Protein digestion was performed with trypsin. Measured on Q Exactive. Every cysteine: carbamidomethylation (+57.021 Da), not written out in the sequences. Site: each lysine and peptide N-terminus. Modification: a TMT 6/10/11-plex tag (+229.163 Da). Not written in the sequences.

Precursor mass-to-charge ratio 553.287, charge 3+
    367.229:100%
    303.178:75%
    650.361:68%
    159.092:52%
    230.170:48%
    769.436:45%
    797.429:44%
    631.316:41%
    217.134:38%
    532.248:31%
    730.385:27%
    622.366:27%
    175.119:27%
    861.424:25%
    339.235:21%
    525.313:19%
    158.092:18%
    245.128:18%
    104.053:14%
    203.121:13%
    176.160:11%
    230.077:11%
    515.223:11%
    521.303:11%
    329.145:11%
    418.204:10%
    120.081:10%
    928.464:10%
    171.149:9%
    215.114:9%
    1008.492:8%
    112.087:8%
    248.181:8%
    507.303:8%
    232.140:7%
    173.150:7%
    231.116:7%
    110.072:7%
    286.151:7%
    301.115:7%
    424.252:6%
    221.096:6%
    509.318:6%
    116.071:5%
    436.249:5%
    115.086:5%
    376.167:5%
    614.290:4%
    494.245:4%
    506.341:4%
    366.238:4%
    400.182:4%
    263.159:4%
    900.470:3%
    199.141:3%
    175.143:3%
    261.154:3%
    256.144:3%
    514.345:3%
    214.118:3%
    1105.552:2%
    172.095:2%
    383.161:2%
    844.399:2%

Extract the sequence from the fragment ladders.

The precursor m/z of 553.287 at charge 3+ translates to a neutral mass of 1656.839 Da.

y series read C-terminus first; origin at water plus a proton (19.018):
y1 175.119: +156.101 = R
y2 232.140: +57.021 = G
y3 303.178: +71.038 = A
y4 418.204: +115.026 = D
y5 532.248: +114.044 = N
y6 631.316: +99.068 = V
y7 730.385: +99.069 = V
y8 861.424: +131.039 = M
y9 1008.492: +147.068 = F
y10 1105.552: +97.060 = P
From the last y ion to the whole peptide (MH+): 552.29 = perhaps H + W, after taking off the terminal +229.16 (order unknown)

b series, N-terminal residue first, counted from a proton (1.007):
b1 367.229: +366.222 = H with the terminal +229.16
b3 650.361: +283.132 = perhaps P + W (order unknown)
b4 797.429: +147.068 = F
b5 928.464: +131.035 = M

Between the cleavages of b 367.229 and y 1105.552, by the precursor mass: 186.07 = W

HWPFMVVNDAGR matches; calculated mass 1656.840 Da.

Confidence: very high
Fragment ions: {"175.119": "y1", "232.140": "y2", "303.178": "y3", "418.204": "y4", "532.248": "y5", "631.316": "y6", "730.385": "y7", "861.424": "y8", "1008.492": "y9", "1105.552": "y10", "367.229": "b1", "650.361": "b3", "797.429": "b4", "928.464": "b5", "158.092": "y1-NH3", "215.114": "y2-NH3", "286.151": "y3-NH3", "515.223": "y5-NH3", "614.290": "y6-NH3", "844.399": "y8-NH3", "339.235": "a1", "525.313": "a2", "622.366": "a3", "769.436": "a4", "900.470": "a5", "203.121": "internal-MV-CO", "214.118": "internal-VN", "217.134": "internal-PF-CO", "230.077": "internal-ND", "231.116": "internal-MV", "245.128": "internal-PF", "301.115": "internal-NDA", "329.145": "internal-VND", "376.167": "internal-PFM", "400.182": "internal-VNDA", "104.053": "imm. M", "110.072": "imm. H", "112.087": "imm. R-NH3", "120.081": "imm. F", "159.092": "imm. W", "230.170": "cleaved tag"}